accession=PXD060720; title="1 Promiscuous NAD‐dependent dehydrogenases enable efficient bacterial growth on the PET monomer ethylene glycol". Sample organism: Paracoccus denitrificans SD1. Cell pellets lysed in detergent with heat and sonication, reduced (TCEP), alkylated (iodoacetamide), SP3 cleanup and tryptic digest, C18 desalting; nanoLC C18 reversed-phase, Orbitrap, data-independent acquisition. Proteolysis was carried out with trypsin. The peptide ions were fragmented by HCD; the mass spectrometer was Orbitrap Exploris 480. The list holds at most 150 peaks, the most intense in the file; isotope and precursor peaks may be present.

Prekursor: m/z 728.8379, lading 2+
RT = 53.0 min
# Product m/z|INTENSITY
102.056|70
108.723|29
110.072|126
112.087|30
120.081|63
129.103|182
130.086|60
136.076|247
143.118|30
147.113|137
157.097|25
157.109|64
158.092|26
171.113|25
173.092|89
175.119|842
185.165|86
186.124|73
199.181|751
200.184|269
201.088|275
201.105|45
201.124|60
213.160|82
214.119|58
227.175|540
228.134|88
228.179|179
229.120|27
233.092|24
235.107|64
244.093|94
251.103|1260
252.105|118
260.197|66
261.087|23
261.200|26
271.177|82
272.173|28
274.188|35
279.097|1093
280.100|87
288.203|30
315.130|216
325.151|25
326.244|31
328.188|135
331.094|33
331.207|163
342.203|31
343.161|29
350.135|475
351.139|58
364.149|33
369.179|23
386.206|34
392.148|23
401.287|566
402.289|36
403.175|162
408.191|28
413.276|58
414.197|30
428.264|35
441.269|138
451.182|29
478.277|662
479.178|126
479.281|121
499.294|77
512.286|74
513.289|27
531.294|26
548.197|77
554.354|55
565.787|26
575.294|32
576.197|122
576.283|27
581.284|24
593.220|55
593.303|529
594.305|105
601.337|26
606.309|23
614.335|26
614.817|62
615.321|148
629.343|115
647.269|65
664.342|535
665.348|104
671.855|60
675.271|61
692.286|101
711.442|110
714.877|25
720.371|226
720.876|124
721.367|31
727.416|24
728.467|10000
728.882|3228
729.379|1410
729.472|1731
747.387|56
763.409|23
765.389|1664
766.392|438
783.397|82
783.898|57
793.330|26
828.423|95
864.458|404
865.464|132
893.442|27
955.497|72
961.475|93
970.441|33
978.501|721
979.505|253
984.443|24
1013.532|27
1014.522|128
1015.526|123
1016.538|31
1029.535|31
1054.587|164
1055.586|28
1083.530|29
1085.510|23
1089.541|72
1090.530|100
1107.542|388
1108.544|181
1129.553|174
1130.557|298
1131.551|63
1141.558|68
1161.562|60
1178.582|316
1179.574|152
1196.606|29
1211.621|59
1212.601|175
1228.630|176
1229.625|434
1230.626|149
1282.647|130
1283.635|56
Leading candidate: DYAENVTADFGVR
Confidence: 0.99
Mods: none
Calculated monoisotopic mass: 1455.6630 Da
Bond coverage: 11 of 12
From protein: Outer membrane porin (Pden_2763, A1B5Q3)
Protein positions: 358-370
What each peak is: 102.056 [imm(E)]; 112.087 [imm(R-NH3)]; 120.081 [imm(F)]; 129.103 [int(GV-CO)]; 136.076 [imm(Y)]; 157.097 [int(GV)]; 157.109 [y1-H2O]; 158.092 [y1-NH3]; 173.092 [int(TA)]; 175.119 [y1]; 186.124 [int(NV-CO)]; 201.088 [int(AE)]; 201.124 [int(VT)]; 214.119 [int(NV)]; 235.107 [int(YA)]; 244.093 [int(EN)]; 251.103 [a2]; 252.105 [a2 iso1]; 261.087 [b2-H2O]; 274.188 [y2]; 279.097 [b2]; 280.100 [b2 iso1]; 315.130 [int(AEN)]; 325.151 [int(ENV-H2O)]; 331.207 [y3]; 343.161 [int(ENV)]; 350.135 [b3]; 351.139 [b3 iso1]; 364.149 [int(YAE)]; 386.206 [int(NVTA)]; 414.197 [int(AENV)]; 451.182 [a4]; 478.277 [y4]; 479.178 [b4]; 479.281 [y4 iso1]; 575.294 [y5-H2O]; 576.197 [b5-NH3]; 576.283 [y5-NH3]; 581.284 [y11-NH3^2]; 593.220 [b5]; 593.303 [y5]; 594.305 [y5 iso1]; 664.342 [y6]; 665.348 [y6 iso1]; 692.286 [b6]; 765.389 [y7]; 766.392 [y7 iso1]; 793.330 [b7]; 864.458 [y8]; 865.464 [y8 iso1]; 961.475 [y9-NH3]; 978.501 [y9]; 979.505 [y9 iso1]; 1089.541 [y10-H2O]; 1107.542 [y10]; 1108.544 [y10 iso1]; 1161.562 [y11-NH3]; 1178.582 [y11]
Further peaks fit a co-eluting peptide: IIVDGTELTHDLK [z=2] - 147.113 [y1]; 227.175 [b2]; 260.197 [y2]; 326.244 [b3]; 441.269 [b4]; 512.286 [y4]; 1013.532 [y9]